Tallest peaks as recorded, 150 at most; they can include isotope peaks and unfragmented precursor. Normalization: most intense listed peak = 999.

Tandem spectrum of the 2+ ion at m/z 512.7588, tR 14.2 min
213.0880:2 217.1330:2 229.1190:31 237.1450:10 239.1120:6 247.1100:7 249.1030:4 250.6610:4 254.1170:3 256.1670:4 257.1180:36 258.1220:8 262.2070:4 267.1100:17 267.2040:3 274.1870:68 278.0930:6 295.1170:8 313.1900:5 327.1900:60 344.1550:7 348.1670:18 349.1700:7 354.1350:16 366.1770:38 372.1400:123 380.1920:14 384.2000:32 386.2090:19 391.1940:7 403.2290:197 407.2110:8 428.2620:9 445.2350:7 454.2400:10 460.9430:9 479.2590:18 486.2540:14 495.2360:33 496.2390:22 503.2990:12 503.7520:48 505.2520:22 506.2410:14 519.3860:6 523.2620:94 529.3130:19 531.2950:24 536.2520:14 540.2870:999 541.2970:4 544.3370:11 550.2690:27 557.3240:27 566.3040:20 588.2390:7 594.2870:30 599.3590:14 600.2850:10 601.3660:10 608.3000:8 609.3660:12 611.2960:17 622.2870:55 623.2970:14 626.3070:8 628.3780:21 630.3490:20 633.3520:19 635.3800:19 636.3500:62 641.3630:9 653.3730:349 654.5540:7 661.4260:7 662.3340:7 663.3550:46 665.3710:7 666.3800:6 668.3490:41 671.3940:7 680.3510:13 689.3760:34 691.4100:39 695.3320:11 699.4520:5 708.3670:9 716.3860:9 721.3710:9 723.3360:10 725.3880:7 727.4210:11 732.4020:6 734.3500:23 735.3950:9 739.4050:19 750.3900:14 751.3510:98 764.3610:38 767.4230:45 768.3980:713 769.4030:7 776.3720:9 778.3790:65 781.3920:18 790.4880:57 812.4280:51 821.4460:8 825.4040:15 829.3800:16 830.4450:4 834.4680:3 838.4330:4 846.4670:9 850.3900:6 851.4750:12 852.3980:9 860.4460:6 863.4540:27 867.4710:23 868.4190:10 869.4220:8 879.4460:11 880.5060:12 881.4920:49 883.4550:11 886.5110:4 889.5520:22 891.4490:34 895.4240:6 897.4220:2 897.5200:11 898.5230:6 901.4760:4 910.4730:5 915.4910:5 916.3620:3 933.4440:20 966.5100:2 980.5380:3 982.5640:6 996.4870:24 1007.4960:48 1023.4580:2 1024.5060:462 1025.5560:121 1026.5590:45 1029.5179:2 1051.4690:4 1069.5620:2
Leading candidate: (fo)-DIDIHEVR, medium, 80%; another sequence or form, very low, 20%
Measured neutral mass: 1023.503 Da
Ion assignments: 229.12 a2 | 239.11 int. HE-CO | 267.11 int. HE | 274.19 y2 | 327.19 y5²⁺ | 354.14 b3-H2O | 366.18 int. DIH | 372.14 b3 | 380.19 int. IHE | 386.21 y3-NH3 | 403.23 y3 | 479.26 int. IDIH | 503.75 precursor-H2O²⁺ | 523.26 y4-NH3 | 540.29 y4 | 594.29 a5 | 622.29 b5 | 636.35 y5-NH3 | 653.37 y5 | 750.39 y6-H2O | 768.40 y6 | 769.40 y6 isotope | 850.39 b7 | 881.49 y7 | 1024.51 precursor

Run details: The sample was taken from Mus musculus. Sample details: extract: BONCAT-labelled protein enrichment (DBCO beads). The protease here was trypsin. The peptides were measured on timsTOF Pro.